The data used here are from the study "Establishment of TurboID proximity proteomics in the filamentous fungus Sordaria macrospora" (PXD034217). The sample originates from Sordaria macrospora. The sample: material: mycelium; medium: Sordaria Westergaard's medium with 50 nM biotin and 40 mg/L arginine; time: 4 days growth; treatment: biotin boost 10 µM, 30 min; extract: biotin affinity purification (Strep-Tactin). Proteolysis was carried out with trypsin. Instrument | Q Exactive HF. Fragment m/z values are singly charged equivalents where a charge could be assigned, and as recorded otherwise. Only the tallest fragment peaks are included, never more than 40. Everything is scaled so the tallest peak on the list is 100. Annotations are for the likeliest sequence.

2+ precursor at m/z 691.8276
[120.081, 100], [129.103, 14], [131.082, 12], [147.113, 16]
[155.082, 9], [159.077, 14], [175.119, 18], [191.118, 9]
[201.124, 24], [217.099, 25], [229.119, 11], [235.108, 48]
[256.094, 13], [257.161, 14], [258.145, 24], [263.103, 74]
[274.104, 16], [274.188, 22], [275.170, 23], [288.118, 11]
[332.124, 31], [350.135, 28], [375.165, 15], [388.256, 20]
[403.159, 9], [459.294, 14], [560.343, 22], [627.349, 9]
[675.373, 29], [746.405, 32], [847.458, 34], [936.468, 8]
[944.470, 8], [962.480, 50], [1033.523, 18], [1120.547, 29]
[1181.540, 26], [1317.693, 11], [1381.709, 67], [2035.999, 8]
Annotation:
147.113  y(1) +K
275.170  y(2) +Q
388.256  y(3) +I
459.294  y(4) +A
560.343  y(5) +T
675.373  y(6) +D
746.405  y(7) +A
847.458  y(8) +T
962.480  y(9) +D
1033.523  y(10) +A
1120.547  y(11) +S
263.103  b(2) +FD
350.135  b(3) +S
129.103  y(1)-18
257.161  y(2)-18
258.145  y(2)-17
944.470  y(9)-18
332.124  b(3)-18
403.159  b(4)-18
235.108  a(2)
131.082  int SA-28
159.077  int SA
256.094  int DSA-18
274.104  int DSA
288.118  int ADT
120.081  imm(F)
Leading candidate: FDSADTADTAIQK
Probability: 99%
Modified residues: none
Error: +3.3 ppm
Explained intensity: 73%
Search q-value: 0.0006
Source protein: RRM domain-containing protein (SMACR_08294, A0A8S8ZQ09)
Organism: Sordaria macrospora
Measured neutral mass: 1381.641 Da
Residues whose order the peaks leave open: F1-D2